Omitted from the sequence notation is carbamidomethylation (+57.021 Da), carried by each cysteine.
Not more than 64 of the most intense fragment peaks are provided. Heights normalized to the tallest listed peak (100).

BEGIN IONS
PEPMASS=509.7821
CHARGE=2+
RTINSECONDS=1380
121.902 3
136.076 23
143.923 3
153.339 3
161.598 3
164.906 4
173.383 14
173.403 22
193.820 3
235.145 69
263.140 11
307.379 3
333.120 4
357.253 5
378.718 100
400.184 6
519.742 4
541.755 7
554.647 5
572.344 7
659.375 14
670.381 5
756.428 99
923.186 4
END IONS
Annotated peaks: 136.076 = Imm-Y, 235.145 = a2, 263.140 = b2, 357.253 = y3, 378.718 = y7 2+, 400.184 = internal PSTN, 572.344 = y5, 659.375 = y6, 756.428 = y7
Sequence: YVPSTNPLK (prob. 99%)
Mods: none | Chemical formula: C47H75N11O14 | Theoretical neutral mass: 1017.5495 Da | Backbone bonds with an ion: 4 of 8 | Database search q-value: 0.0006

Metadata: Species: Ferrimicrobium acidiphilum DSM 19497. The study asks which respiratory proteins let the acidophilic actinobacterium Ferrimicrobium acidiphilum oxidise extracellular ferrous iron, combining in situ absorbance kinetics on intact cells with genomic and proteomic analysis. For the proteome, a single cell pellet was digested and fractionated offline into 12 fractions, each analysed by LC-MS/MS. Conditions of this sample: run type: fraction series; strain: DSM 19497; material: cells; fraction: basic reverse phase fraction 01. Protease for the digest: trypsin. Tandem mass spectra were obtained on Orbitrap Fusion by means of HCD fragmentation.